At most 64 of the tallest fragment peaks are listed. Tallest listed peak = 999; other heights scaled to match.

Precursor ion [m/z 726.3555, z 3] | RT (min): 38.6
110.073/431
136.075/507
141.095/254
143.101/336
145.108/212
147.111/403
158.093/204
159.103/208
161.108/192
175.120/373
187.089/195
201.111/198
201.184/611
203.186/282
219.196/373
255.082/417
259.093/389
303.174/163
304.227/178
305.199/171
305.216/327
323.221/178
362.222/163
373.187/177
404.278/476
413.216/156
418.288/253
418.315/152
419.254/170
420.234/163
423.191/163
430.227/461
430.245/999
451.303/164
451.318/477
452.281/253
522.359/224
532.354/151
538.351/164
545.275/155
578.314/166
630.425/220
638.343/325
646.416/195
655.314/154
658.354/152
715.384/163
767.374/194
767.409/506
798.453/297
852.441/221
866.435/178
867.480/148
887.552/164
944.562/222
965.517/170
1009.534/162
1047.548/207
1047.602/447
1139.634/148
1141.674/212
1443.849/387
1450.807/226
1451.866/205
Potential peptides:
1. (+304.21)-FWEVVC(+57.02)AEHGIDPTGR 0.99
PTMs: an iTRAQ 8-plex tag on the N-terminus and carbamidomethylation on C6
Calculated mass: 2176.0678 Da
Error: -10.6 ppm
Intensity explained: 23%
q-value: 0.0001
Organism: Arachis hypogaea
Neutral mass: 2176.045 Da
Fragment ions: 430.245 y4 | 767.409 b3 | 110.073 imm. H | 175.120 y1 | 305.216 tag ion | 452.281 b1 | 852.441 y8 | 158.093 y1-NH3 | 715.384 y7 | 413.216 y4-NH3 | 545.275 y5 | 658.354 y6

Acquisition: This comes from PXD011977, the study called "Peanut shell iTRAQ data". Sample from Arachis hypogaea. Experimental condition: run type: fraction series; material: shell; extract: high-pH reversed-phase peptide fraction; itraq channels: mixed treatment conditions. Protein digestion was performed with trypsin. The instrument used was TripleTOF 5600.